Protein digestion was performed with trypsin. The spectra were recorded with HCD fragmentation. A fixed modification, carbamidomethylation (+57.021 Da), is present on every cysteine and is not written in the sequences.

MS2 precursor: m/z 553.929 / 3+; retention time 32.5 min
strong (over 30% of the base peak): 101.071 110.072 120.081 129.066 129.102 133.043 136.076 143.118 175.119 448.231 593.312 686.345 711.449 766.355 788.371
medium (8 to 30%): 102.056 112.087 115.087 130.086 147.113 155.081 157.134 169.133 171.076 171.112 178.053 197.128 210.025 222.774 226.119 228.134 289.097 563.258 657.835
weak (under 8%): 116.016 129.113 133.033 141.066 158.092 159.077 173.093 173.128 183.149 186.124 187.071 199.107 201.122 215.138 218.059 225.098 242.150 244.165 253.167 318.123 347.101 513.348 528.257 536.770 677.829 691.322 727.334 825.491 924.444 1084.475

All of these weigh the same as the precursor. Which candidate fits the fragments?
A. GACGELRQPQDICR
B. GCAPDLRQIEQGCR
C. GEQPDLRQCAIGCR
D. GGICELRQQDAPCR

Best fit: A
Ion matches (b and y): 12 for A, 4 for B, 4 for C and 2 for D.

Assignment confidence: 99%
Marked peaks: 101.071 is a(2); 102.056 is E immonium; 112.087 is R-NH3 immonium; 129.066 is b(2); 129.113 is R immonium; 133.043 is C(cam) immonium; 158.092 is y(1)-NH3; 175.119 is y(1); 289.097 is b(3); 318.123 is y(2)-NH3; 347.101 is internal CGE; 448.231 is y(3); 528.257 is y(8)-NH3++; 536.770 is y(8)++; 563.258 is y(4); 593.312 is y(9)++; 657.835 is y(10)++; 677.829 is y(11)-NH3++; 686.345 is y(11)++; 691.322 is y(5); 766.355 is y(12)++; 788.371 is y(6)